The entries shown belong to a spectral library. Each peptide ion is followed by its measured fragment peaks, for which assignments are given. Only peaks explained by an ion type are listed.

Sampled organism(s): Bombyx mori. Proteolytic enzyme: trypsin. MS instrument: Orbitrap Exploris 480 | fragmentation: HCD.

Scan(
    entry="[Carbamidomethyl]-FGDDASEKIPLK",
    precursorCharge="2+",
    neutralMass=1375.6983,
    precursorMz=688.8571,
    mz_values=[147.113, 177.103, 234.125, 260.198, 262.119, 357.251, 470.334, 492.172, 814.505, 1002.463, 1003.472, 1004.479, 1020.464, 1115.588, 1172.619],
    intensity_values=[7482, 10000, 697, 814, 1292, 4525, 722, 1411, 1153, 713, 757, 806, 1085, 848, 1605],
    ion=["y1", "a1", "a2", "y2", "b2", "y3", "y4", "b4", "y7", "b9-H2O", "b9-H2O+i", "b9-H2O+2i", "b9", "y10", "y11"]
)
Probability correct: 85%